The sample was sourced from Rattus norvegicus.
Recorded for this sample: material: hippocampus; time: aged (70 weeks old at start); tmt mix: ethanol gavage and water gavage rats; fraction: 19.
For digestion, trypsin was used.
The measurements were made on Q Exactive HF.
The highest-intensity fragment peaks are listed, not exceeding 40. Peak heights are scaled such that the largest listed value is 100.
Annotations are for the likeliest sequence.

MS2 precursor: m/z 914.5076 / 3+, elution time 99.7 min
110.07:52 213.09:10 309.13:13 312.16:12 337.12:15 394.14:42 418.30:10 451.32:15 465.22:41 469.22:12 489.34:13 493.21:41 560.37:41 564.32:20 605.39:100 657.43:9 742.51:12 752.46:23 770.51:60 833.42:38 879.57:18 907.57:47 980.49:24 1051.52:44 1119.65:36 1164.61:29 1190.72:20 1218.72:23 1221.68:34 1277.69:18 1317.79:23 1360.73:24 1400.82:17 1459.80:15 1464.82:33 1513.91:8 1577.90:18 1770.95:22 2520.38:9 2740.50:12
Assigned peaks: b5 at 770.51, imm H at 110.07, b6 at 907.57, y9 at 1051.52, b3 at 560.37, y7 at 833.42, b8 at 1119.65, b11 at 1464.82, y10 at 1164.61, y12-64 at 1360.73, y8 at 980.49, b9 at 1218.72, b10 at 1317.79, y16-64 at 1770.95, y4 at 564.32, a9 at 1190.72, b12 at 1577.90, y11 at 1277.69, a6 at 879.57, b11-64 at 1400.82, y13-64 at 1459.80, b2 at 489.34, int(PDV) at 312.16, a5 at 742.51, b1 at 418.30, int(PD) at 213.09, b4 at 657.43, b12-64 at 1513.91
Likeliest peptide: [TMTpro]-LAAPIHPDVVM[Oxidation]LIAFPGDILM[Dioxidation]R
Match confidence: 85%
Lower-ranked matches: something else - 15%
Bonds covered: 15 of 21
Measured neutral mass: 2740.501 Da
Order not shown by the fragments: P7-D8, P16-D18, I19-R22